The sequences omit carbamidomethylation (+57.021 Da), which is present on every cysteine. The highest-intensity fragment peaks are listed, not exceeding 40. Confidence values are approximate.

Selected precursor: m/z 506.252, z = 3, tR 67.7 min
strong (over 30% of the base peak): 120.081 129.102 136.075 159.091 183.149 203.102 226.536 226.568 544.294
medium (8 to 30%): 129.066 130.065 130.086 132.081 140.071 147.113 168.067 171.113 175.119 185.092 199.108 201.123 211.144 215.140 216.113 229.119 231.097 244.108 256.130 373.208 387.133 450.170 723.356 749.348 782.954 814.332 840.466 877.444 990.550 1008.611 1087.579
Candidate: AGWDPIKDFNPEK 99%
Modifications: none
Formula: C70H101N17O21
Calculated mass: 1515.7358 Da
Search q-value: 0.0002
From protein: Polyamine aminopropyltransferase (speE, A0ABX5QSI4)
Position in protein: 247-259
Precursor neutral mass: 1515.734 Da
Order not shown by the fragments: W3-D4, P5-I6, D8-N10, P11-E12
Peak annotations: 120.081 (immonium F) | 129.066 (b2) | 129.102 (y1-H2O) | 130.086 (y1-NH3) | 147.113 (y1) | 159.091 (immonium W) | 373.208 (y3) | 544.294 (y9(2+)) | 723.356 (y12(2+)) | 749.348 (y6) | 877.444 (y7) | 1087.579 (y9)

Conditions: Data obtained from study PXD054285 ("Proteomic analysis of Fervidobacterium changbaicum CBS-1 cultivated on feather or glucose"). The sample material stems from Fervidobacterium changbaicum. The sample: strain: CBS-1; genome: CP026721. Proteolysis was carried out with trypsin. The experiment used Orbitrap Exploris 480 as its mass spectrometer.